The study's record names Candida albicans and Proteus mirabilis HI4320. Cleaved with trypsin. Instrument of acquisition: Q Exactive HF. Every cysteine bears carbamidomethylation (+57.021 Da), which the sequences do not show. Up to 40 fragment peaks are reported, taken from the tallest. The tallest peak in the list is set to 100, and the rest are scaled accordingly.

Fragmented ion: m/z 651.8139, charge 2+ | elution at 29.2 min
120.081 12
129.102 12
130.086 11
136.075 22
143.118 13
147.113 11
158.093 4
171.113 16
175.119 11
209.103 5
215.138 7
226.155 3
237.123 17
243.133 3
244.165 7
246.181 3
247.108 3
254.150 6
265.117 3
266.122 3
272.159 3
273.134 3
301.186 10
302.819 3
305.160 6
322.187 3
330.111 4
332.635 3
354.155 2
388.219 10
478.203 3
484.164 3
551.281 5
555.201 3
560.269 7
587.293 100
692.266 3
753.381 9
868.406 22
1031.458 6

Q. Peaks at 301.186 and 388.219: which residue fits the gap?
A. The separation is 87.033, consistent with serine (S) at residue mass 87.032.

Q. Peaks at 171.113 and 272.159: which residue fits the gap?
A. The gap is 101.046, which matches threonine (T), residue mass 101.048.

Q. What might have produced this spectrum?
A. VATYN[Deamidated]TTYSGPK [near certain]

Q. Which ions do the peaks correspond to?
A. y1-H2O at 129.102 | y1-NH3 at 130.086 | imm Y at 136.075 | a2 at 143.118 | y1 at 147.113 | b2 at 171.113 | y2-H2O at 226.155 | y2 at 244.165 | b3-H2O at 254.150 | b3 at 272.159 | y3 at 301.186 | y4 at 388.219 | y5 at 551.281 | y7 at 753.381 | y8 at 868.406 | y9 at 1031.458

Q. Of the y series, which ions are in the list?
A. y1, y2, y3, y4, y5, y7, y8 and y9.